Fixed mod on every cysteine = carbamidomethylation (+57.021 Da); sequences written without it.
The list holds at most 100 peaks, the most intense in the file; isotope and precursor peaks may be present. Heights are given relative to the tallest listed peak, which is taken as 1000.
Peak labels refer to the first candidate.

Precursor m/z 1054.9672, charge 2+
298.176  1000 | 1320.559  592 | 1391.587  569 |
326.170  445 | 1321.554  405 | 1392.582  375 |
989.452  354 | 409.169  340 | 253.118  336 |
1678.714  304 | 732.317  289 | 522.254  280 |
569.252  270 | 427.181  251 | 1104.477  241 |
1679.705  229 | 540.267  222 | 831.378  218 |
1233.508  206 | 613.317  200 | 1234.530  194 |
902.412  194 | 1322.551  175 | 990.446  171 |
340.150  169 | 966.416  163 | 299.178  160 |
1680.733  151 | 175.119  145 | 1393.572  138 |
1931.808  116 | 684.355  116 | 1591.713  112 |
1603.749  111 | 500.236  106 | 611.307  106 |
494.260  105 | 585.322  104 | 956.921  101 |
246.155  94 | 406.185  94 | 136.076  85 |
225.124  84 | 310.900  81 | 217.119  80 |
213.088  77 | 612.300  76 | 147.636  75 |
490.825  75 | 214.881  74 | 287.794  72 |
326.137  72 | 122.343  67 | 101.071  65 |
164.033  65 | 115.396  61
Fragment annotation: {"175.119": "y1+ +R", "246.155": "y2+ +A", "406.185": "y3+ +C", "569.252": "y4+ +Y", "732.317": "y5+ +Y", "831.378": "y6+ +V", "902.412": "y7+ +A", "989.452": "y8+ +S", "1104.477": "y9+ +D", "1233.508": "y10+ +E", "1320.559": "y11+ +S", "136.076": "immonium Y", "1321.554": "y11+ isotope", "1322.551": "y11+ 2nd isotope"}
Peptide: MELNSLTSEDSAVYYCAR
Estimated confidence: secure, 99%
Chemical formula: C88H137N23O33S2; Error: +0.4 ppm; Share of listed intensity explained: 30%; Backbone bonds with an ion: 11 of 17; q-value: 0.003; Precursor neutral mass: 2107.920 Da; Stretches of unproven order: M1-T7

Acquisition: Protease: trypsin. For these measurements the instrument was Q Exactive HF and fragmentation was done by HCD.